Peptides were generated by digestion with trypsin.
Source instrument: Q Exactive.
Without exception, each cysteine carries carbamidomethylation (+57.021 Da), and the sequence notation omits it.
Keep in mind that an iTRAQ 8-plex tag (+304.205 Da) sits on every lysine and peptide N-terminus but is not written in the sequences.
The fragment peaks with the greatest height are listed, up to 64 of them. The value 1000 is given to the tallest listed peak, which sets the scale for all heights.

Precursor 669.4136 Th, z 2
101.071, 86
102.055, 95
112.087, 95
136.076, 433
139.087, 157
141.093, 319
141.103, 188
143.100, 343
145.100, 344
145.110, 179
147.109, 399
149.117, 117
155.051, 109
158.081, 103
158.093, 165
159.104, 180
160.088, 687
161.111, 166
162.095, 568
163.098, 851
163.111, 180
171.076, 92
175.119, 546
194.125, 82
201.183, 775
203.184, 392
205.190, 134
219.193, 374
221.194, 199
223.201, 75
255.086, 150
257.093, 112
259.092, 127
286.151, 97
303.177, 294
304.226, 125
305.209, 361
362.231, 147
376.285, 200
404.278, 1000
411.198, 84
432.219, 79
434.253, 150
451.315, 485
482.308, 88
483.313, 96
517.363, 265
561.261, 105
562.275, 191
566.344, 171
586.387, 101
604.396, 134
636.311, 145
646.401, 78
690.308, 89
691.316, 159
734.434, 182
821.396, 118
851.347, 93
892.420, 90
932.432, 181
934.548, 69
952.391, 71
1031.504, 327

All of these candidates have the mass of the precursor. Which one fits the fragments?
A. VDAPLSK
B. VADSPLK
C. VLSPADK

Answer: C (VLSPADK). Matching the b and y ions to the spectrum gives 3 for A, 3 for B and 7 for C.

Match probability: 0.95
Fragment assignments: 305.209: whole tag; 376.285: a(1); 404.278: b(1); 451.315: y(1); 517.363: b(2); 566.344: y(2); 586.387: b(3)-H2O; 604.396: b(3); 734.434: y(4); 934.548: y(6)
Looks chimeric with: ESDQGAYTCEAMNAR (3+, m/z 669.63): 175.119: y(1); 562.275: y(5); 636.311: b(3); 691.316: y(6); 821.396: b(5); 851.347: y(7); 952.391: y(8)